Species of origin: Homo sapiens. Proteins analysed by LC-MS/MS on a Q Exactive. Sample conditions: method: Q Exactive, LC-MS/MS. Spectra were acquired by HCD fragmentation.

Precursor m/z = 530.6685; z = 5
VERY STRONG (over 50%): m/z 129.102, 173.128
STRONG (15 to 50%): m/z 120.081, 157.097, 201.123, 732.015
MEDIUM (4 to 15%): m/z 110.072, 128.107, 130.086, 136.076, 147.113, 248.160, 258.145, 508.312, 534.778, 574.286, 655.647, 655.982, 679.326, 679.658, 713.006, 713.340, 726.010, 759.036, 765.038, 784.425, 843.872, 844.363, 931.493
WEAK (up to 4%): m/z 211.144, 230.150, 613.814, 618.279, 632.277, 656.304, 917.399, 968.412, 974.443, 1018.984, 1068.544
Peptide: SIGVVGTAEDNRSHSAHFFEFLTK (firm, 99%)
Mods: none; Chemical formula: C118H177N33O37; Error: +2.9 ppm; Share of listed intensity explained: 84%; Bonds covered: 15 of 23; Precursor neutral mass: 2648.306 Da; Residues whose order the peaks leave open: S1-I2, E9-D10, N11-H14, S15-A16, F19-E20, F21-L22
Explained peaks: 110.07 = immonium H, 120.08 = immonium F, 129.10 = y1-H2O, 130.09 = y1-NH3, 147.11 = y1, 157.10 = GV internal, 173.13 = a2, 201.12 = b2, 230.15 = a3, 248.16 = y2, 258.15 = b3, 508.31 = y4, 534.78 = y8(2+), 574.29 = y14(3+), 613.81 = y10(2+), 655.65 = y16(3+), 655.98 = y16(3+)+i, 679.33 = y17(3+), 679.66 = y17(3+)+i, 713.01 = y18(3+), 713.34 = y18(3+)+i, 732.02 = y19(3+), 765.04 = y20(3+), 784.43 = y6, 931.49 = y7, 1068.54 = y8